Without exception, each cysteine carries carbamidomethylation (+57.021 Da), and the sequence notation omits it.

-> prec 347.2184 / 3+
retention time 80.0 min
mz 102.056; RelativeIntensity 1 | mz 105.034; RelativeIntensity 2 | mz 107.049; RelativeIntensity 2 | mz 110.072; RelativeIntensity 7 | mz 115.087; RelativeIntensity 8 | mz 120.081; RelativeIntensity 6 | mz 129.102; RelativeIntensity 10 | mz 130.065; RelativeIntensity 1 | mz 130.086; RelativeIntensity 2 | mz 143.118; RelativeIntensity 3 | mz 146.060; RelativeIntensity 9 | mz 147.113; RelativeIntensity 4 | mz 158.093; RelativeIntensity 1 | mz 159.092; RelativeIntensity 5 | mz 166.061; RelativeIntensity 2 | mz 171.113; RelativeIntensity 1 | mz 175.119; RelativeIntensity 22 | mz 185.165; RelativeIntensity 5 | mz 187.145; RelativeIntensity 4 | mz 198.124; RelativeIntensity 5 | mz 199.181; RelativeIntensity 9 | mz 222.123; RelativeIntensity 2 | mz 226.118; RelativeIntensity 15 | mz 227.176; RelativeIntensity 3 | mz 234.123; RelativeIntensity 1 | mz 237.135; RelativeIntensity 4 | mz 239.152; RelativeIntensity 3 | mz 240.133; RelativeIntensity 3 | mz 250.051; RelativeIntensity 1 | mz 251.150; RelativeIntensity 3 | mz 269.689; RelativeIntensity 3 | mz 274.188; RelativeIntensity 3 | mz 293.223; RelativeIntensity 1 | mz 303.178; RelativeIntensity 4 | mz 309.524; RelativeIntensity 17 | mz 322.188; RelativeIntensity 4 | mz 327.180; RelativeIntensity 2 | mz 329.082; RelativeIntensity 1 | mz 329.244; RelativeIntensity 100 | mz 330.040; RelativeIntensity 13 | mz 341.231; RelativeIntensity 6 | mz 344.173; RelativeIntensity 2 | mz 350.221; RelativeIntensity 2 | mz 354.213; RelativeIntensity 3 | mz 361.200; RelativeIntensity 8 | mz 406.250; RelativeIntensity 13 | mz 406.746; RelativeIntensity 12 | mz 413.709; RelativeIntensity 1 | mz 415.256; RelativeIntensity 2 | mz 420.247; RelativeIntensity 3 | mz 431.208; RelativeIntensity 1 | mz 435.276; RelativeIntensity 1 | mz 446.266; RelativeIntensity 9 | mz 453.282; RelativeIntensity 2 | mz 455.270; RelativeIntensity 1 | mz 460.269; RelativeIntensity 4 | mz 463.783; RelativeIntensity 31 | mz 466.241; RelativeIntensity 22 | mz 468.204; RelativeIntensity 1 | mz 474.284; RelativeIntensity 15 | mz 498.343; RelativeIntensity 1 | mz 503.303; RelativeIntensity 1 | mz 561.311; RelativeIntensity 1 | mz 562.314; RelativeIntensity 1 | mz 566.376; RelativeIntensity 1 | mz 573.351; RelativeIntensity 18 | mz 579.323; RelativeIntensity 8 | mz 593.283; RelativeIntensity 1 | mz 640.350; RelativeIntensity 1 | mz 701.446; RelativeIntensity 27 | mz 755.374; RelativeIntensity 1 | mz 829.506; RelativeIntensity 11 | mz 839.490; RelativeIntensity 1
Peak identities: 175.119 y1 +R | 361.200 y2 +W | 474.284 y3 +L | 573.351 y4 +V | 701.446 y5 +K | 829.506 y6 +Q | 415.256 y6++ | 463.783 y7++ +P | 309.524 y7+++ | 158.093 y1-NH3 | 344.173 y2-NH3 | 406.746 y6-NH3++ | 455.270 y7-NH3++ | 354.213 internal-PQK | 453.282 internal-PQKV | 159.092 immonium W
Top hit: IPQKVLWR
How sure: 80%
Also possible: LPQKVIWR (15%)
Leucine and isoleucine cannot be told apart here.
Measured neutral mass: 1038.633 Da

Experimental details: Material from Homo sapiens was analysed. The sample was digested using trypsin. Fragmentation method: HCD.